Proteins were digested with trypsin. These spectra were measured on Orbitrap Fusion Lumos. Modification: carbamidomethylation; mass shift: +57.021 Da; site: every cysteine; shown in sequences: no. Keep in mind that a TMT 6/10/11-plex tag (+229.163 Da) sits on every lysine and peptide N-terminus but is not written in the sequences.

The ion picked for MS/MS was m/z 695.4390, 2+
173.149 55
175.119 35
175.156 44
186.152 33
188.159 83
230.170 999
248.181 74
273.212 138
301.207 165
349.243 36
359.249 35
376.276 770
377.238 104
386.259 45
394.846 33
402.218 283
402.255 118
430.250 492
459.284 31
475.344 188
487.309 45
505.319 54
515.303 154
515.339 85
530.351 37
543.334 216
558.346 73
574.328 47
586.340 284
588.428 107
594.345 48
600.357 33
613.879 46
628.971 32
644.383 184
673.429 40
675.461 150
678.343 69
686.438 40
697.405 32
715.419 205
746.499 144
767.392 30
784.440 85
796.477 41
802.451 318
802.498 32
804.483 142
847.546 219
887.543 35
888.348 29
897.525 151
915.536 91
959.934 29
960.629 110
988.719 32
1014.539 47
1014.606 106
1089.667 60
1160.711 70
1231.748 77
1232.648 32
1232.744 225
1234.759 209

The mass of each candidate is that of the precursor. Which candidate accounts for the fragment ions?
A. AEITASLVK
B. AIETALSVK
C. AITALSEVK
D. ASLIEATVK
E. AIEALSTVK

Pick A, AEITASLVK. Matching the b and y ions to the spectrum gives 16 for A, 12 for B, 7 for C, 6 for D and 8 for E.

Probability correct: 0.99
Peak identities: 230.170 [cleaved tag]; 273.212 [a1]; 301.207 [b1]; 359.249 [y1-17]; 376.276 [y1]; 402.255 [a2]; 430.250 [b2]; 475.344 [y2]; 515.339 [a3]; 543.334 [b3]; 588.428 [y3]; 644.383 [b4]; 675.461 [y4]; 686.438 [parent-18(2+)]; 697.405 [b5-18]; 715.419 [b5]; 746.499 [y5]; 784.440 [b6-18]; 802.451 [b6]; 847.546 [y6]; 887.543 [a7]; 897.525 [b7-18]; 915.536 [b7]; 960.629 [y7]; 1014.606 [b8]; 1089.667 [y8]